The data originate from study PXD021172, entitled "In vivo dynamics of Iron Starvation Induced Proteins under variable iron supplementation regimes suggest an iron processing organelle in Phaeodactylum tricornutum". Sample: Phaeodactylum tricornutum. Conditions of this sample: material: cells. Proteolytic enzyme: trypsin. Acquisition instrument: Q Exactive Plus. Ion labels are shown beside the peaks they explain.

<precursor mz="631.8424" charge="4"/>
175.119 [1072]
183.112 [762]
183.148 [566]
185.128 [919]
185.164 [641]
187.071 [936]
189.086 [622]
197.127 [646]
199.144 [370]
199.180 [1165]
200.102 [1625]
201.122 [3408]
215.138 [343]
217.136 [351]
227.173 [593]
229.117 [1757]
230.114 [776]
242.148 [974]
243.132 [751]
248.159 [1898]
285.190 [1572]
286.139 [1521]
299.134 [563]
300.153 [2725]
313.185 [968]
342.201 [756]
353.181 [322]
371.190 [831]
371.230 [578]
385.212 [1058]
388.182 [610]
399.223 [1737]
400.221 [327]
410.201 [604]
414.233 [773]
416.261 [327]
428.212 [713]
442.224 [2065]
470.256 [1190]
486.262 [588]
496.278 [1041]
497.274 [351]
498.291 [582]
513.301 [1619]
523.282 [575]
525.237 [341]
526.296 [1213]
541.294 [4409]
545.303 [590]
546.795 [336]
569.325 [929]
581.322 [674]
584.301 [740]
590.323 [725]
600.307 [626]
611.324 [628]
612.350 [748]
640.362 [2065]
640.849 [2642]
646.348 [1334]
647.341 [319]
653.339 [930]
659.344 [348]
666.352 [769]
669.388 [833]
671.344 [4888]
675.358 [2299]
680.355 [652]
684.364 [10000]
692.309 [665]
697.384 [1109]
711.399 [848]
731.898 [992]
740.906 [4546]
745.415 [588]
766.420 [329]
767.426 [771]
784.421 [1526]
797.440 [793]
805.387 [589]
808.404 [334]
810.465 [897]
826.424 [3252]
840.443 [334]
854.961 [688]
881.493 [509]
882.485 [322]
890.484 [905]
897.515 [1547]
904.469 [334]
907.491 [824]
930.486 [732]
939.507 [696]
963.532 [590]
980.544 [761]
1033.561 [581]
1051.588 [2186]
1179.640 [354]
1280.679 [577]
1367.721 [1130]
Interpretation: not identified
Measured neutral mass: 2523.340 Da